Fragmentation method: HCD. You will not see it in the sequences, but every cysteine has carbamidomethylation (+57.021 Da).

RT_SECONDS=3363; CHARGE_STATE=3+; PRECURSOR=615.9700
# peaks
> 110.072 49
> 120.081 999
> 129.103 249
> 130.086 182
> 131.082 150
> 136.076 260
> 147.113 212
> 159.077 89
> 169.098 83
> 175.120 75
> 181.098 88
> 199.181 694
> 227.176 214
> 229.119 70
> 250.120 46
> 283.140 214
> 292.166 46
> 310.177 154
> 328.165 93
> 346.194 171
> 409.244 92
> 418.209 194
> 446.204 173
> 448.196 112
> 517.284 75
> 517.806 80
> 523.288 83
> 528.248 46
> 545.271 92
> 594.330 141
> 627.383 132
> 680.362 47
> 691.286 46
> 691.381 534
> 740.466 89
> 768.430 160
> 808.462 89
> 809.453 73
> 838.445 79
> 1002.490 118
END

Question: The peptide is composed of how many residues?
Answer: Number of residues: 15.

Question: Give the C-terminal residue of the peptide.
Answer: Lysine [K].

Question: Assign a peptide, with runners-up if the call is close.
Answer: {"(+43.01)-RCHGHFGLFPANYVK": 0.95}

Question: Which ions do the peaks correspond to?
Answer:
- imm. H, 110.072
- imm. F, 120.081
- y(1)-H2O, 129.103
- y(1)-NH3, 130.086
- imm. Y, 136.076
- y(1), 147.113
- int. PA, 169.098
- int. PAN, 283.140
- y(6)^2, 346.194
- y(3), 409.244
- int. PANY, 446.204
- b(7)^2, 448.196
- y(4), 523.288
- int. PANYV, 545.271
- y(5), 594.330
- b(5), 691.286
- y(6), 691.381
- y(7), 838.445

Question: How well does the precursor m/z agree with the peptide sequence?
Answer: -0.6 ppm, based on a calculated m/z of 615.9704.